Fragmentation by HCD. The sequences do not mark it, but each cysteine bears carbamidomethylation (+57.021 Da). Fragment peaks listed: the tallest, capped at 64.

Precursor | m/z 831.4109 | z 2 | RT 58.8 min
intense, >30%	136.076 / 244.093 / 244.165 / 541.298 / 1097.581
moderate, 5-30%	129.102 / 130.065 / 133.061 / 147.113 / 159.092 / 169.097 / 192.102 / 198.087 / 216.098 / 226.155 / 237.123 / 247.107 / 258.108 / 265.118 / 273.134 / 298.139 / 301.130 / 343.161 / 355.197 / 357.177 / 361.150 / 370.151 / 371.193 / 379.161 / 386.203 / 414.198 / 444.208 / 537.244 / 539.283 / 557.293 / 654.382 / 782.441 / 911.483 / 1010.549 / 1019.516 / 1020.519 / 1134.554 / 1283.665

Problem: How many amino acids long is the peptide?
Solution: Peptide length = 14 residues.

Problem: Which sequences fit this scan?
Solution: YTNWSVEQLPAEPK
Confidence in the match: 99%
Runners-up: -

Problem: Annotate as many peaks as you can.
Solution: 541.298 [y5] | 244.165 [y2] | 136.076 [Y immonium] | 1097.581 [y10] | 298.139 [internal PAE] | 911.483 [y8] | 273.134 [internal NW-28] | 361.150 [b3-18] | 237.123 [a2] | 379.161 [b3] | 355.197 [y3-18] | 159.092 [W immonium] | 216.098 [internal TN] | 247.107 [b2-18] | 1010.549 [y9] | 654.382 [y6] | 265.118 [b2] | 301.130 [internal NW] | 147.113 [y1] | 782.441 [y7] | 226.155 [y2-18] | 357.177 [internal VEQ] | 258.108 [internal EQ] | 1283.665 [y11] | 129.102 [y1-18] | 198.087 [internal TN-18] | 169.097 [internal PA] | 444.208 [internal SVEQ] | 371.193 [internal EQL]